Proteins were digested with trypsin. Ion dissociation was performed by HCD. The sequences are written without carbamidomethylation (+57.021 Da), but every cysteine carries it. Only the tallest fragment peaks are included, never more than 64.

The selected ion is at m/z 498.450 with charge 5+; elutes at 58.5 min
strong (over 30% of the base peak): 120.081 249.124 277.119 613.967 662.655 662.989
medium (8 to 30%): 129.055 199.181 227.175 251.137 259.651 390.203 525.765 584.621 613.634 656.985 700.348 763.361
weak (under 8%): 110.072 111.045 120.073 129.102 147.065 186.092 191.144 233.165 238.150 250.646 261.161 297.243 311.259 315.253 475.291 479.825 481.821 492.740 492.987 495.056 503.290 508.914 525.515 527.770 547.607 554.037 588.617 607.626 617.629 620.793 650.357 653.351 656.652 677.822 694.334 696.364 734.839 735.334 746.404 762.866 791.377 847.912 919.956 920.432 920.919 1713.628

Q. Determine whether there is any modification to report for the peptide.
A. No.

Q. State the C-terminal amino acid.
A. Lysine [K].

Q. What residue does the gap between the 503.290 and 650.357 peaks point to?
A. Difference 147.067, in line with phenylalanine (F) (residue mass 147.068).

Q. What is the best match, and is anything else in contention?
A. FELIFSNLHFADNGHLDQKDK
Posterior probability: 0.99

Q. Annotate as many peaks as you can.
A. {"259.65": "y4(2+)", "746.40": "y6 +LD", "527.77": "y9(2+) +NGH", "694.33": "y12(2+) +FAD", "762.87": "y13(2+) +H", "508.91": "y13(3+)", "584.62": "y15(3+) +NL", "919.96": "y16(2+) +S", "613.63": "y16(3+)", "662.66": "y17(3+) +F", "277.12": "b2 +FE", "390.20": "b3 +L", "503.29": "b4 +I", "650.36": "b5 +F", "700.35": "b18(3+)", "129.10": "y1-H2O", "250.65": "y4-H2O(2+)", "251.14": "y4-NH3(2+)", "249.12": "a2", "475.29": "a4", "199.18": "internal LI-CO", "227.18": "internal LI", "233.17": "internal IF-CO", "261.16": "internal IF", "110.07": "imm(H)", "120.08": "imm(F)", "613.97": "y16(3+) iso1", "662.99": "y17(3+) iso1", "763.36": "y13(2+) iso1"}